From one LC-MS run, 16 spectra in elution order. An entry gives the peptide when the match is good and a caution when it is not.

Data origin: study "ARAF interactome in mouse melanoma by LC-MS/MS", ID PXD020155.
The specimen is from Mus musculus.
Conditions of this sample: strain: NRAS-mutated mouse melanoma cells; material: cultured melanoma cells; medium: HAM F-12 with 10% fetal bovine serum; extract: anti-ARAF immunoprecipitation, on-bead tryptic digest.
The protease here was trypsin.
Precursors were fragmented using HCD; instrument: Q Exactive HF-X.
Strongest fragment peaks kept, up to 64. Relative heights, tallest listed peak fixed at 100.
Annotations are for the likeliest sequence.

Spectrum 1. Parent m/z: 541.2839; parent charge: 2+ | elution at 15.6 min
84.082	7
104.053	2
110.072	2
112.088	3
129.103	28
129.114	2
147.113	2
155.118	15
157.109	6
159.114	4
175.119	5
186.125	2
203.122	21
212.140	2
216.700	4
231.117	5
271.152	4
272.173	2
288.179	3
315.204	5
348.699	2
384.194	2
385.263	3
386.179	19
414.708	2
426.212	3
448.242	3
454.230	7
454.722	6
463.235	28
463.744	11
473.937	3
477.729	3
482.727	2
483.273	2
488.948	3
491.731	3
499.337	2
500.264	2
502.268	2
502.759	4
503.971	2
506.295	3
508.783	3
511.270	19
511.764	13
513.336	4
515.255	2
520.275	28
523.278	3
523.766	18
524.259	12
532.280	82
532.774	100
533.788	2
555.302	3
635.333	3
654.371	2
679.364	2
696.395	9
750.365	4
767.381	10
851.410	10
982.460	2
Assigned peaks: imm(R-NH3) 112.088, a1 129.114, y1-H2O 157.109, y1 175.119, b2 271.152, y2 272.173, y7^2 348.699, b3 386.179, DRGP internal 426.212, b9^2 454.230, y9-NH3^2 454.722, y9^2 463.235, y5 483.273, precursor-H2O^2 532.280, precursor-NH3^2 532.774, y7-NH3 679.364, y7 696.395
Proposed sequence: RNDRGPGGPR
Probability correct: 0.99
Modifications: none | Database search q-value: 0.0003 | Protein: Ras GTPase-activating protein-binding protein 2 (G3bp2, P97379) | Neutral mass: 1080.553 Da
Likely co-fragmented peptide: VMTDESGKSK/2 at m/z 541.27, with y1 147.113, b2 231.117, y5 506.295, y7 750.365, y8 851.410, y9 982.460

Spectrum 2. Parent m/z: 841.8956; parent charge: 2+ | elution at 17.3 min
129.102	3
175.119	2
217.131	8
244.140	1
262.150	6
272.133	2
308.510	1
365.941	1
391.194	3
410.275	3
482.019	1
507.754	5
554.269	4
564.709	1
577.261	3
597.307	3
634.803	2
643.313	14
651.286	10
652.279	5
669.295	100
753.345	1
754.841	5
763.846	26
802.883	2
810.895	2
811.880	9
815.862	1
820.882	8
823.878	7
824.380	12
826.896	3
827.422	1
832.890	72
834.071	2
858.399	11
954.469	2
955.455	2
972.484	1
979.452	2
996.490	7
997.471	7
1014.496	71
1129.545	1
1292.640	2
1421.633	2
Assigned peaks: y1 175.119, y2-H2O 244.140, y2 262.150, y3 391.194, y9^2 507.754, b6 554.269, y5 577.261, y11-NH3^2 634.803, y11^2 643.313, b7-H2O 651.286, b7-NH3 652.279, b7 669.295, b15^2 754.841, precursor-H2O^2 832.890, y9-H2O 996.490, y9-NH3 997.471, y9 1014.496, y10 1129.545, b14 1421.633
Proposed sequence: AGPGDRDPPSRGEESR
Probability correct: 0.90
Modifications: none | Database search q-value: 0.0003 | Protein: RNA-binding protein FXR2 (Fxr2, Q9WVR4) | Neutral mass: 1681.777 Da

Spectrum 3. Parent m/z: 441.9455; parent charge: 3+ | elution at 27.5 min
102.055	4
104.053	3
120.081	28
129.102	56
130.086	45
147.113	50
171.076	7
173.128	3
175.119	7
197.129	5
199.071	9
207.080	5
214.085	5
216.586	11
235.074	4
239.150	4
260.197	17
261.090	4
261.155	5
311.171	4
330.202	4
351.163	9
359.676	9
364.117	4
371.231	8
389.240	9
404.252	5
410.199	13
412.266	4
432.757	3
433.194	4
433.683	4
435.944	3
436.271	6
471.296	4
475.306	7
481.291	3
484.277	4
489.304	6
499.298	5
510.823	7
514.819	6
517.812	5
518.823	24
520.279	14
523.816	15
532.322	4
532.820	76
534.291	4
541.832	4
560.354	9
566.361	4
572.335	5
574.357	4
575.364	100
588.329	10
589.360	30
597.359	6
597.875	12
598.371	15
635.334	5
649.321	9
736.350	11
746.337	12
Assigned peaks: y1-H2O 129.102, y1-NH3 130.086, y1 147.113, y2 260.197, y3-NH3 330.202, GISI internal 371.231, b7^2 404.252, b8^2 432.757, precursor-H2O^3 435.944, precursor-NH3^3 436.271, b9^2 489.304, b10-H2O^2 523.816, b10^2 532.820, b11^2 589.360, y11-NH3^2 597.359
Proposed sequence: IQRGPVRGISIK
Probability correct: 0.90
Modifications: none | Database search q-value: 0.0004 | Protein: Small ribosomal subunit protein eS17 (Rps17, P63276) | Neutral mass: 1322.815 Da

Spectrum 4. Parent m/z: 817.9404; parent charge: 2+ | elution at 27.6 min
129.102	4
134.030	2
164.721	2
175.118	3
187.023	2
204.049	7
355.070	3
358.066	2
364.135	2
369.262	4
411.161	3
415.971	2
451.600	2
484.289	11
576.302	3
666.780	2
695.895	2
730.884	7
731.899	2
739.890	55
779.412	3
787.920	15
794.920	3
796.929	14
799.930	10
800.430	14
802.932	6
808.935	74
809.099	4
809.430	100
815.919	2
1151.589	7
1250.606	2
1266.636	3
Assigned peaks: y1 175.118, b3 369.262, b4 484.289, y12^2 576.302, b15^2 730.884, precursor-H2O^2 808.935, precursor-NH3^2 809.430, y12 1151.589, y13 1266.636
Proposed sequence: VLRDSSGASRGVGFAR
Probability correct: 0.60
Neutral mass: 1633.866 Da

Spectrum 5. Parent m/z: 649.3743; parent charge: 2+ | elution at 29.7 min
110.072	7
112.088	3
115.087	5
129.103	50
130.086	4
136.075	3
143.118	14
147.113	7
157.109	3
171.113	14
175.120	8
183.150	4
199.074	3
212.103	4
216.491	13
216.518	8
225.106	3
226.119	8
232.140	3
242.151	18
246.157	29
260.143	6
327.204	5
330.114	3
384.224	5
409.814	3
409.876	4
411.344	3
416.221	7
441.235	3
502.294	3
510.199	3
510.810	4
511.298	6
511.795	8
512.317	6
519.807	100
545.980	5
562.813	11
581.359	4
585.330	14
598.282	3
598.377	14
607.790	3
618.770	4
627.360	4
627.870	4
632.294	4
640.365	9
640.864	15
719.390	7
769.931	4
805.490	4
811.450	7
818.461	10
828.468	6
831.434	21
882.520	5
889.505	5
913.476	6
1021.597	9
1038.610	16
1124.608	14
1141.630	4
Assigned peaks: imm(R-NH3) 112.088, y1-H2O 157.109, y1 175.120, y2 232.140, b2 260.143, PLTE internal 441.235, y9-H2O^2 510.810, y9-NH3^2 511.298, y9-NH3^2 13C 511.795, y9^2 519.807, y5-NH3 581.359, y10^2 585.330, y5 598.377, precursor-H2O^2 640.365, precursor-NH3^2 640.864, y7-NH3 811.450, y7 828.468, y9-NH3 1021.597, y9 1038.610
Proposed sequence: KMPLTEPLRGR
Probability correct: 0.99
Modifications: none | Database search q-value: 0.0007 | Protein: E3 ubiquitin-protein ligase MYCBP2 (Mycbp2, Q7TPH6) | Neutral mass: 1296.734 Da

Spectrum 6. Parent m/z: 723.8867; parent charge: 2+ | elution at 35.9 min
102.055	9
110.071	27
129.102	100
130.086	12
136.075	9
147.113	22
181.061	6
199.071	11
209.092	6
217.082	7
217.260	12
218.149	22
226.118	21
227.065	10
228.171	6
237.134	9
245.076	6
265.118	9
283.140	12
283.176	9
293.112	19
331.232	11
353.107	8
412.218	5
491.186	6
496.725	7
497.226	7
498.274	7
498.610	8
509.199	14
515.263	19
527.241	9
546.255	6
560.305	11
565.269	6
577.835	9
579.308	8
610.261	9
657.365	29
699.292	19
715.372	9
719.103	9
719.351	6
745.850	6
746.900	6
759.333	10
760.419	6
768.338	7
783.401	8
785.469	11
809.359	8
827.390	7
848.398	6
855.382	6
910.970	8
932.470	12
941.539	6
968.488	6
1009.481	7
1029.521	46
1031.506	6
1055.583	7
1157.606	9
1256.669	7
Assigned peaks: imm(E) 102.055, imm(Y) 136.075, a2 265.118, b2 293.112, y5 560.305, y11^2 577.835, y6 657.365, precursor-NH3^2 715.372, y7 785.469, y9 941.539, y10 1055.583
Proposed sequence: YEVNGVKPSIGQR
Probability correct: 0.99
Modifications: none | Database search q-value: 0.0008 | Protein: Bone morphogenetic protein 1 (Bmp1, P98063) | Neutral mass: 1445.759 Da

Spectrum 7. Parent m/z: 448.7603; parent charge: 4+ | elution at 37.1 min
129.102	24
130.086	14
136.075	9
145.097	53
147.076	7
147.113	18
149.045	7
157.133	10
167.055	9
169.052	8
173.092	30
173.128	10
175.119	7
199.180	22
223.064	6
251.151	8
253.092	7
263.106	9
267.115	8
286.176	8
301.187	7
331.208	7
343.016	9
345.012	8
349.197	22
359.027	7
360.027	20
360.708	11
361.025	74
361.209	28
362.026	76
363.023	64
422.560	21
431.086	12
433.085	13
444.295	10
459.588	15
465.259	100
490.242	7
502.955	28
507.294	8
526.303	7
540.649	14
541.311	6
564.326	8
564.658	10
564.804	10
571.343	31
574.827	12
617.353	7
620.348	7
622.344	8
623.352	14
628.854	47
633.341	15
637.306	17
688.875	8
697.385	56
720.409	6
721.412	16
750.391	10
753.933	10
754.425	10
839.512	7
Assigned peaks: y1-H2O 129.102, y1-NH3 130.086, y3^2 145.097, y1 147.113, b2 173.092, b3 286.176, y13^3 465.259, y14^3 502.955, y15^3 540.649, y16^3 564.326, y16^3 13C 564.658, y11^2 571.343, y12-NH3^2 620.348, y12^2 628.854, b6-H2O 633.341, y13-NH3^2 688.875, y13^2 697.385, y14^2 753.933
Proposed sequence: TALIHDGLARGIREAAK
Probability correct: 0.99
Modifications: none | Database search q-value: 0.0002 | Protein: Small ribosomal subunit protein eS12 (Rps12, P63323) | Neutral mass: 1791.012 Da

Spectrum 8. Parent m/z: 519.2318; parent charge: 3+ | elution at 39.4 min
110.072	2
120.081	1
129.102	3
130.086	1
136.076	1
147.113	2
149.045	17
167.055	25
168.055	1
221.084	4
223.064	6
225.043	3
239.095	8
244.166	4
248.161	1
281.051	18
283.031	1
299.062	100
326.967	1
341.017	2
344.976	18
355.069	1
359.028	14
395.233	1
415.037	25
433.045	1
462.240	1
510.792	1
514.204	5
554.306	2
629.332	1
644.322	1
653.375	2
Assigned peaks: imm(H) 110.072, imm(F) 120.081, y1-H2O 129.102, y1-NH3 130.086, imm(Y) 136.076, y1 147.113, y2 248.161, y3 395.233, b4 514.204, y5 629.332
Proposed sequence: HFNDPNSDAYFTK
Probability correct: 0.90
Modifications: none | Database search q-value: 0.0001 | Protein: PAN2-PAN3 deadenylation complex subunit Pan3 (Pan3, Q640Q5) | Neutral mass: 1554.674 Da

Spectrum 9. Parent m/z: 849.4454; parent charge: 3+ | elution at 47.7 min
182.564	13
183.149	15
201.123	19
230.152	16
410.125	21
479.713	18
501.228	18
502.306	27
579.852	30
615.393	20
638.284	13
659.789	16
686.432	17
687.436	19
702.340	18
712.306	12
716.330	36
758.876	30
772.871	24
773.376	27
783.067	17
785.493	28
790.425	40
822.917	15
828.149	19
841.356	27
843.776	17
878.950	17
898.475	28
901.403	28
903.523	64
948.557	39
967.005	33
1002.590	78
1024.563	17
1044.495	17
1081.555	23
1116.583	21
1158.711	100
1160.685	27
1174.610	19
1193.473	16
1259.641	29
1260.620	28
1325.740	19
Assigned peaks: b2 201.123, b5 501.228, b14^2 716.330, b15^2 772.871, b15^2 13C 773.376, y7 790.425, precursor-NH3^3 843.776, b17^2 878.950, y17^2 898.475, y8 903.523, y18^2 967.005, y9 1002.590, y21^2 1116.583
Proposed sequence: LSNADIHGVHSENGLVLSEELGKK
Probability correct: 0.90
Modifications: none | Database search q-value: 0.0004 | Protein: OTU domain-containing protein 4 (Otud4, B2RRE7) | Neutral mass: 2545.314 Da

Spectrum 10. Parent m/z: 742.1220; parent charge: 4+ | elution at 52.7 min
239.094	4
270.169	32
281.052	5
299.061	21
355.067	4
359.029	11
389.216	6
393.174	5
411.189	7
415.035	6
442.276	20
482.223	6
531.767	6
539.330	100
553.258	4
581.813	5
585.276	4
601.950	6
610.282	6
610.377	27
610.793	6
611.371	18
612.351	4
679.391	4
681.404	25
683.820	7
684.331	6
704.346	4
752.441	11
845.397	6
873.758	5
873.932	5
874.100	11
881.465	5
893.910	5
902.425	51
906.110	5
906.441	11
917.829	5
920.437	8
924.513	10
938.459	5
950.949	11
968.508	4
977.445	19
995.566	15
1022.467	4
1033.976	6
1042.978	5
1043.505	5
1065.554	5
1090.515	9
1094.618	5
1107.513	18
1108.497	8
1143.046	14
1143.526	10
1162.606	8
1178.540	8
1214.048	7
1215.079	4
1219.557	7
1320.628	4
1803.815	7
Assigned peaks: y5^2 270.169, PPSE internal 411.189, y4 442.276, PPSEA internal 482.223, y5 539.330, PPSEAA internal 553.258, y12^2 581.813, b18^3 601.950, b13^2 610.282, y6 610.377, y7 681.404, b14^2 683.820, y8 752.441, b17^2 845.397, b18-NH3^2 893.910, b18^2 902.425, b10 920.437, y18^2 938.459, b19^2 950.949, y10 968.508, b11 977.445, b21-H2O^2 1033.976, b21^2 1042.978, y11 1065.554, b12 1090.515, b22^2 1107.513, b23^2 1143.046, y12 1162.606, b24^2 1178.540, b25^2 1214.048, b13 1219.557, b18 1803.815
Proposed sequence: VSAGRGSMSSGLEFVSHNPPSEAAAPPVAR
Probability correct: 0.99
Modifications: none | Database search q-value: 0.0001 | Protein: Ataxin-2 (Atxn2, O70305) | Neutral mass: 2964.459 Da

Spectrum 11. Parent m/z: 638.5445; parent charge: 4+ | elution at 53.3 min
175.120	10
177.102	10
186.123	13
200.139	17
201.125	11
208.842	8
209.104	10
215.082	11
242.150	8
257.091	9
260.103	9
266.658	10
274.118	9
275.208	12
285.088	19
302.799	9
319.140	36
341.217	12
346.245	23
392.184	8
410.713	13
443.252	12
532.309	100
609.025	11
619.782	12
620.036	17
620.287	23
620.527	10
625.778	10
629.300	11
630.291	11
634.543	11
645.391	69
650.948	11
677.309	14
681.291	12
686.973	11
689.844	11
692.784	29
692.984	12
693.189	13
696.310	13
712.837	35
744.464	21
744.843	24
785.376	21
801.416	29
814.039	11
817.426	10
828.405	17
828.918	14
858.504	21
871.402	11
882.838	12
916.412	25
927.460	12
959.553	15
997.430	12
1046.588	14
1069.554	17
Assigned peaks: y1 175.120, y8^2 443.252, y11-NH3^2 630.291, y12^2 696.310, y13-CH4SO^2 712.837, y13^2 744.843, b6 785.376, b7 916.412
Proposed sequence: QERLEEMFPDEM(+15.99)DTPRDVAAR
Probability correct: 0.90
Modifications: oxidation on M12 | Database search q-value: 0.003 | Protein: Pre-rRNA-processing protein TSR1 homolog (Tsr1, Q5SWD9) | Neutral mass: 2550.149 Da

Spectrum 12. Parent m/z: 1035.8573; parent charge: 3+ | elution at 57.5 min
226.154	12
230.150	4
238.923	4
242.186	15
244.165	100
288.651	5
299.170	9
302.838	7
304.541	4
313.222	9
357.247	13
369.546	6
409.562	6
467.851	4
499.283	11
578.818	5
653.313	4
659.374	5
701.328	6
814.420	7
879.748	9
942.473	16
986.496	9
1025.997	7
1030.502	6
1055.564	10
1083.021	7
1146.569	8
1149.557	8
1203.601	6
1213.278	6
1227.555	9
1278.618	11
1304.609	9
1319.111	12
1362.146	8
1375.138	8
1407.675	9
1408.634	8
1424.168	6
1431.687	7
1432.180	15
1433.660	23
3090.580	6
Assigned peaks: y2-H2O 226.154, TK internal 230.150, b2 242.186, y2 244.165, NAL internal 299.170, b3 313.222, y3 357.247, b5 499.283, b11^2 578.818, b8 814.420, b9 942.473, y9 986.496, y18^2 1025.997, b10 1055.564, y20^2 1146.569, y10 1149.557, y11 1278.618, b25^2 1375.138, y12 1407.675, y26-NH3^2 1424.168, b26^2 1431.687, b26^2 13C 1432.180
Proposed sequence: LKAADSDLQITNAQTKEEYTDDNALIPK
Probability correct: 0.90
Modifications: none | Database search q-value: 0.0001 | Protein: E3 ubiquitin-protein ligase RBBP6 (Rbbp6, P97868) | Neutral mass: 3104.550 Da

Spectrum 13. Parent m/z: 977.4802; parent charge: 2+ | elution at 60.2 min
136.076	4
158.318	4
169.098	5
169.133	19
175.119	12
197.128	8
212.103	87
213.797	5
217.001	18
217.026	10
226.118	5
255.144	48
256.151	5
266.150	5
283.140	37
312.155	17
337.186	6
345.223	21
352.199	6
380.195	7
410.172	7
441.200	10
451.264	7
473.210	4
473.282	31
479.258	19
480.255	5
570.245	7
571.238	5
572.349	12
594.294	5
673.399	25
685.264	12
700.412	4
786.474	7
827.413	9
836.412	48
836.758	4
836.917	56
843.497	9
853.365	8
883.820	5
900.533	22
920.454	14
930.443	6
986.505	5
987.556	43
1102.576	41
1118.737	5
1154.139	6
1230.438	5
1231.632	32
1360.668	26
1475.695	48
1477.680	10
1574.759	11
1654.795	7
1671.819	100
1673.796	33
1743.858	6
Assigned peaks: PA internal 169.098, PV-CO internal 169.133, y1 175.119, PV internal 197.128, b3 212.103, GPA internal 226.118, a4 255.144, PAP internal 266.150, b4 283.140, PVD internal 312.155, y3 345.223, a5 352.199, b5 380.195, PVDE internal 441.200, a6 451.264, y4 473.282, b6 479.258, y5 572.349, b7 594.294, y6 673.399, PVDEED internal 685.264, y7 786.474, y16-H2O^2 827.413, y16^2 836.412, y16^2 13C 836.917, y8 843.497, y9 900.533, y18^2 920.454, y10 987.556, y11 1102.576, y12 1231.632, y13 1360.668, y14 1475.695, y15 1574.759, y16-NH3 1654.795, y16 1671.819
Proposed sequence: GGPAPVDEEDSGGLTVQGLR
Probability correct: 0.99
Modifications: none | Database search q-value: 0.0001 | Protein: E3 ubiquitin-protein ligase ZNF598 (Znf598, Q80YR4) | Neutral mass: 1952.946 Da

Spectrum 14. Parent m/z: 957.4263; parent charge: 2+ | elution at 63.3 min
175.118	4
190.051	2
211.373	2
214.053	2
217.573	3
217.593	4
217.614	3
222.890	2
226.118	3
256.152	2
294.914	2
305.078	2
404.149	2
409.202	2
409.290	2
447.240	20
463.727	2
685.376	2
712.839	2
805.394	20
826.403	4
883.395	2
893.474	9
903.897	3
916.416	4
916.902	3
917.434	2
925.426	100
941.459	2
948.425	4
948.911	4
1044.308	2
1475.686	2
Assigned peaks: y1 175.118, b1 190.051, b2 305.078, b3 404.149, y4-NH3 447.240, y14^2 805.394, y7 893.474, precursor-CH4SO^2 925.426, precursor-H2O^2 948.425, precursor-NH3^2 948.911
Proposed sequence: (+42.01)-M(+15.99)DVSGQETDWRSAAFR
Probability correct: 0.90
Modifications: acetylation on the N-terminus and oxidation on M1 | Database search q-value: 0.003 | Protein: Mediator of RNA polymerase II transcription subunit 15 (Med15, Q924H2) | Neutral mass: 1912.838 Da

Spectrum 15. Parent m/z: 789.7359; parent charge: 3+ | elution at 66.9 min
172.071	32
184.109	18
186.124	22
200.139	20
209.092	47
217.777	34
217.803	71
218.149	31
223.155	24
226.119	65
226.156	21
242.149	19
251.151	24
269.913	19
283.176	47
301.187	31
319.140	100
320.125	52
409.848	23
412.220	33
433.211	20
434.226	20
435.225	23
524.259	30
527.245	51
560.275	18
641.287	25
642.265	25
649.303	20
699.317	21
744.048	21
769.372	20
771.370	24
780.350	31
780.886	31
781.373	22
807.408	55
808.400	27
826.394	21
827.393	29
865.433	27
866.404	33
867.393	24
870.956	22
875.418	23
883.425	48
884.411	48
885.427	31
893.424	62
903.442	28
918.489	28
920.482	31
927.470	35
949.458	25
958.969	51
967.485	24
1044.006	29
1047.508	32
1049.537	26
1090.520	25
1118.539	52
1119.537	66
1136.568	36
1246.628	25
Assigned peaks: PGA internal 226.119, GAL internal 242.149, b10^2 524.259, y10-NH3^2 560.275, b7 780.350, b15^2 780.886, y7 807.408, a8 865.433, b8-H2O 875.418, b8 893.424, y8 920.482, b10 1047.508, y9 1049.537, y20-NH3^2 1090.520, b11 1118.539, y10-NH3 1119.537, y10 1136.568
Proposed sequence: AVEHLDDLPGALSELSDLHAHK
Probability correct: 0.90
Modifications: none | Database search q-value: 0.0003 | Protein: Hemoglobin subunit alpha (HBA, P01966) | Neutral mass: 2366.186 Da

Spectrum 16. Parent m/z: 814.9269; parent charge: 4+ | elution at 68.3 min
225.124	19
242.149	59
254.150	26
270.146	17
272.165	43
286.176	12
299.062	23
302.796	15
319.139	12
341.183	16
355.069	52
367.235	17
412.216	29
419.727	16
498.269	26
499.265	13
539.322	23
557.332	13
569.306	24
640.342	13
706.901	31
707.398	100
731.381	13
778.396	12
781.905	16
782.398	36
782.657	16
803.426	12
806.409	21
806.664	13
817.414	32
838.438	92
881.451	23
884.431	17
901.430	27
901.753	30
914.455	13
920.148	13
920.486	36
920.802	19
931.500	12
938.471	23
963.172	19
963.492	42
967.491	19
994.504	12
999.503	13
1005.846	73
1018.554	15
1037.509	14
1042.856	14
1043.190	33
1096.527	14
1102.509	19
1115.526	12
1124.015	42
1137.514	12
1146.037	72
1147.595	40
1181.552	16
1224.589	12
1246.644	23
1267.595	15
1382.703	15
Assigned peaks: b2-NH3 225.124, b2 242.149, y5-H2O^2 272.165, y13^2 731.381, y14^2 781.905, y7 803.426, y15^2 817.414, y16^2 881.451, y25^3 920.148, y25^3 13C 920.486, y17^2 938.471, y26^3 963.172, y27^3 1005.846, y9 1018.554, y10 1147.595, y11 1246.644
Proposed sequence: LQQENSILRDALNQATSQVESKQNTELAK
Probability correct: 0.90
Modifications: none | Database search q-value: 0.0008 | Protein: Ribosome-binding protein 1 (Rrbp1, Q99PL5) | Neutral mass: 3255.678 Da